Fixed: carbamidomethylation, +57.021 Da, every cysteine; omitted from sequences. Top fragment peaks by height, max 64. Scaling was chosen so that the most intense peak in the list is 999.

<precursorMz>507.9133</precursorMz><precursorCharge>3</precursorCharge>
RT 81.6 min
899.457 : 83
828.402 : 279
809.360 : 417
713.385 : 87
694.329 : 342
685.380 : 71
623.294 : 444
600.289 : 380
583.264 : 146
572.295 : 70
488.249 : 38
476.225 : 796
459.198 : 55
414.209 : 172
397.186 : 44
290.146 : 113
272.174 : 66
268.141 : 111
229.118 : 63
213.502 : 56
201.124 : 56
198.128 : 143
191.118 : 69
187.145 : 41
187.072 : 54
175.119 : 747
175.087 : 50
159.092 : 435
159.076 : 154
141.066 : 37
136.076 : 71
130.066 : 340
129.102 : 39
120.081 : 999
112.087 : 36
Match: QREWLDAFWDR
Assignment confidence: confident, 99%
Molecular formula: C70H96N20O19
Theoretical neutral mass: 1520.7161 Da
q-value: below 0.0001
Observed mass: 1520.718 Da
Assignments:
y(1) +R: 175.12
y(2) +D: 290.15
y(3) +W: 476.23
y(4) +F: 623.29
y(5) +A: 694.33
y(6) +D: 809.36
b(3) +QRE: 414.21
b(4) +W: 600.29
b(6) +LD: 828.40
y(3)-NH3: 459.20
b(2)-NH3: 268.14
b(3)-NH3: 397.19
b(4)-NH3: 583.26
a(4): 572.30
int(DA-CO): 159.08
int(DA): 187.07
int(LD-CO): 201.12
int(LD): 229.12
R-NH3 immonium: 112.09
F immonium: 120.08
W immonium: 159.09

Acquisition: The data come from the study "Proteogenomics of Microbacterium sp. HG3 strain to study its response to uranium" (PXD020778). The origin of the sample is Microbacterium sp. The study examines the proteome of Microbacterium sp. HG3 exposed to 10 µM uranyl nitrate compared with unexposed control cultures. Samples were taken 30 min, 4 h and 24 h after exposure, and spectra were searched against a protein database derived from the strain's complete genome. The sample: strain: HG3. Proteolysis: trypsin. Tandem mass spectra were obtained on Q Exactive HF.